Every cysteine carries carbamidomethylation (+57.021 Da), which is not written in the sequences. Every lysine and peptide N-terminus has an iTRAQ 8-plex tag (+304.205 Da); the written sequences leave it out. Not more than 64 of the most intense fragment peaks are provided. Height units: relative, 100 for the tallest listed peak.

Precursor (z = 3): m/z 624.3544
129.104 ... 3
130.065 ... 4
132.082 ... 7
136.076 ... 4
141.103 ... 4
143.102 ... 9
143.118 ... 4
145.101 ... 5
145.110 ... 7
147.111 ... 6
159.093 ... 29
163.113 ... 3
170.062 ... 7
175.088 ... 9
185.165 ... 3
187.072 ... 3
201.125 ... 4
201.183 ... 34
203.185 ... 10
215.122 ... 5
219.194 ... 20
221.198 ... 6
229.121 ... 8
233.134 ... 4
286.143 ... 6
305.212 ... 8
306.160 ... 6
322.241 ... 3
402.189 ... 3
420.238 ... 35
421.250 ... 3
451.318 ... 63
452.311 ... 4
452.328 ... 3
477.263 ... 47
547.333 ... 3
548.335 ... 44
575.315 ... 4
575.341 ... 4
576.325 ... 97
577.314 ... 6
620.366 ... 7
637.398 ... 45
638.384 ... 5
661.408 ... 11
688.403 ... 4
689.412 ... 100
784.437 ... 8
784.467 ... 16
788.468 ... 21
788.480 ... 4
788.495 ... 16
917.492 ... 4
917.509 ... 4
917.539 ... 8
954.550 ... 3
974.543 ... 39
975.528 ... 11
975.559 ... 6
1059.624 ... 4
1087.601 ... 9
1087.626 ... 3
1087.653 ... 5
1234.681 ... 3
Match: DGVLVEGLFWK [0.99]
Mods: only the fixed ones | Molecular formula: C75[13C]14H139N19[15N]2O22 | Monoisotopic mass: 1870.0814 Da | Precursor mass error: -21.4 ppm | Matched intensity: 62% | Cleavages seen: 9 of 10 | From protein: Signal peptidase complex subunit 2 (Ahy_B07g087867, A0A444YD49) | Residues: 154-164 | Stretches of unproven order: E6-G7
Identified fragments: 451.318 y1, 637.398 y2, 784.467 y3, 420.238 b1, 477.263 b2, 576.325 b3, 689.412 b4, 788.480 b5, 974.543 b7, 1087.626 b8, 1234.681 b9, 620.366 y2-NH3, 548.335 a3, 187.072 internal-EG, 159.093 imm(W), 305.212 cleaved tag

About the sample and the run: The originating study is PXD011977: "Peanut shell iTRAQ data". The sample was prepared from Arachis hypogaea. Sample details: run type: fraction series; material: shell; extract: high-pH reversed-phase peptide fraction; itraq channels: mixed treatment conditions. Digestion enzyme: trypsin. Note that the instrument was TripleTOF 5600.